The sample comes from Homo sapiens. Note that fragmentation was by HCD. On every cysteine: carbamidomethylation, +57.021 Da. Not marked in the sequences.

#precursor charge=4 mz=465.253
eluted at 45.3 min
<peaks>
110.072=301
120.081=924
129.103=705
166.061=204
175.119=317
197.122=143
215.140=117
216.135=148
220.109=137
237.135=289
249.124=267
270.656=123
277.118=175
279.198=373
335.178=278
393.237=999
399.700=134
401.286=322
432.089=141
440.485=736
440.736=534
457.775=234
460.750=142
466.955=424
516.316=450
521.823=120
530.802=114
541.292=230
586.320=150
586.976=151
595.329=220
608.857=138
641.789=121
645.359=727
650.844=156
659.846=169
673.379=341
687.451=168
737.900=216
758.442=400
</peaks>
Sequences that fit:
1. RVHFEESSKLEDLLR | very strong, 99%
Modified residues: none | Formula: C81H132N24O26 | Theoretical neutral mass: 1856.9745 Da | Matched intensity: 58% | Protein match: X-ray repair cross-complementing protein 6 (XRCC6, P12956) | Position in protein: 230-244 | Protein's organism: Homo sapiens | Measured neutral mass: 1856.983 Da
Annotated peaks:
ion	m/z
imm(H)	110.072
imm(F)	120.081
y1	175.119
b3(2+)	197.122
int(SK)	216.135
int(VH)	237.135
int(FE-CO)	249.124
b4(2+)	270.656
int(FE)	277.118
b5(2+)	335.178
b3	393.237
b6(2+)	399.700
y3	401.286
parent-H2O(4+)	460.750
y4	516.316
y9(2+)	530.802
y10-H2O(2+)	586.320
y10(2+)	595.329
y5	645.359
y11-H2O(2+)	650.844
y11(2+)	659.846
y6	758.442